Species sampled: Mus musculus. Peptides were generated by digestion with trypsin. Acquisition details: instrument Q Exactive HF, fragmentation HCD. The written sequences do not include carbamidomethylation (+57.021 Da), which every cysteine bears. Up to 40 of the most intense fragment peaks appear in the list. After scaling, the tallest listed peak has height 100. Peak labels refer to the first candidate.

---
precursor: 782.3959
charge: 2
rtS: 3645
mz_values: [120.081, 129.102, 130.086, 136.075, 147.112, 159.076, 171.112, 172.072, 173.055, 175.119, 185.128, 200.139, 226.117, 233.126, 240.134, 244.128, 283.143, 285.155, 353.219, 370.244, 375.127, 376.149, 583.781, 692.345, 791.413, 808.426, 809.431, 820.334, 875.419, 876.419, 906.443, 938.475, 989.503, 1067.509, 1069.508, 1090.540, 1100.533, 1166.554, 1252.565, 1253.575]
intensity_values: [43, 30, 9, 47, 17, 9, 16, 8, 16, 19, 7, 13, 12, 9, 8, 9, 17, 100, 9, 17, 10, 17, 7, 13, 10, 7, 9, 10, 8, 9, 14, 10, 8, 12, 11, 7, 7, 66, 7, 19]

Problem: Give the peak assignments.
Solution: 129.102 is y1-H2O; 130.086 is y1-NH3; 136.075 is imm Y; 147.112 is y1; 171.112 is b2; 172.072 is internal GN; 285.155 is b3; 376.149 is internal PYD; 583.781 is y10 2+; 692.345 is y6; 791.413 is y7; 906.443 is y8; 1069.508 is y9; 1166.554 is y10

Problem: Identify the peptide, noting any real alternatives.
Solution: LGNLPYDVTEDSIK
Probability: 99%